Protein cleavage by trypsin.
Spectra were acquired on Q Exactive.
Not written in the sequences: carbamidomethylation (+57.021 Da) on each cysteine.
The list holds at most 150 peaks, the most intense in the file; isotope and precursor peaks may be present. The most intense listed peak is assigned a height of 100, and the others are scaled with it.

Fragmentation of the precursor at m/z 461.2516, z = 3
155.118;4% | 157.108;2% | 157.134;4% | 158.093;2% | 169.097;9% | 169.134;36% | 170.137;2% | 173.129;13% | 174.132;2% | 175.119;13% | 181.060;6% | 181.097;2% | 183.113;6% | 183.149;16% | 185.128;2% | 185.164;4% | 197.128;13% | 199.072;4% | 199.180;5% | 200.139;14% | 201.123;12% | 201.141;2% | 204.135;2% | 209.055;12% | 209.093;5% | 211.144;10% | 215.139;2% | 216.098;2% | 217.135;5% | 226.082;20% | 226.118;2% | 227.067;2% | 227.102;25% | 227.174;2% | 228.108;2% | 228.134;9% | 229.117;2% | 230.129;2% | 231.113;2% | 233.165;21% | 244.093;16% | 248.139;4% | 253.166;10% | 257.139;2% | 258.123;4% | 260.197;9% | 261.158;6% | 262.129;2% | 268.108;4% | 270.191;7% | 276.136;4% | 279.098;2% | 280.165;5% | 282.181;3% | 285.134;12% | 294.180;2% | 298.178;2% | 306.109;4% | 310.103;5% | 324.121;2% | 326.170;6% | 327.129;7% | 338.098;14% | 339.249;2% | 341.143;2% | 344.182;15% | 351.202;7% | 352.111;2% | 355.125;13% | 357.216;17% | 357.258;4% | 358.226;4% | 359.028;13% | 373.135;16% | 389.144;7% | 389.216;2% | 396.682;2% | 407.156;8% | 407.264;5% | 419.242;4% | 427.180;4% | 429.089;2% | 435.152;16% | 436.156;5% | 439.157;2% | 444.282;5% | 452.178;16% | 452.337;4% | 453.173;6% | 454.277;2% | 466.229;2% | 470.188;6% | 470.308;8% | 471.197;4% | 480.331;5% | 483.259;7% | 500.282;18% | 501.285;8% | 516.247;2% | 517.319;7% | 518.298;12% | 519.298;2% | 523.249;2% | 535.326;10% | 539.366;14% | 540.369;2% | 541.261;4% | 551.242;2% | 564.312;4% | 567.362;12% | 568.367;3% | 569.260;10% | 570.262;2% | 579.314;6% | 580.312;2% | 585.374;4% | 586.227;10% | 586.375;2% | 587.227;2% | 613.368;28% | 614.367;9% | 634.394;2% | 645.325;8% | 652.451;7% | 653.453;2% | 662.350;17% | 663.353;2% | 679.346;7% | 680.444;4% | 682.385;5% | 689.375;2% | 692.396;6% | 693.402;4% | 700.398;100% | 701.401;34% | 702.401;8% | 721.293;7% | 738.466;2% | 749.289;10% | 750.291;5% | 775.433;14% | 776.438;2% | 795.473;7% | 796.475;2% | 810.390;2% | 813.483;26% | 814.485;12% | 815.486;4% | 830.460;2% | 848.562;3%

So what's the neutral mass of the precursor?
1380.733 Da, from (m/z − 1.00728) × 3.

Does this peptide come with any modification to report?
No modifications to list.

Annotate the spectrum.
y3 +PID at 344.182 | y4 +R at 500.282 | y5 +L at 613.368 | y6 +S at 700.398 | y7 +L at 813.483 | b2 +EN at 244.093 | b3 +E at 373.135 | b4 +P at 470.188 | b5 +V at 569.260 | y2-H2O at 229.117 | y3-H2O at 326.170 | y4-NH3 at 483.259 | y6-H2O at 682.385 | y7-H2O at 795.473 | b2-H2O at 226.082 | b2-NH3 at 227.067 | b3-H2O at 355.125 | b4-H2O at 452.178 | b5-H2O at 551.242 | a2 at 216.098 | a5 at 541.261 | NEP internal at 341.143 | SLRP internal at 454.277 | LSLR internal at 470.308 | LRPI internal at 480.331 | y4 13C at 501.285 | b5 13C at 570.262 | y5 13C at 614.367 | y6 13C at 701.401 | y6 13C2 at 702.401 | y7-H2O 13C at 796.475 | y7 13C at 814.485 | y7 13C2 at 815.486

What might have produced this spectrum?
1) ENEPVLSLRPID, 0.99

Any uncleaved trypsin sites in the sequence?
None.

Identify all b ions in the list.
b2, b3, b4 and b5.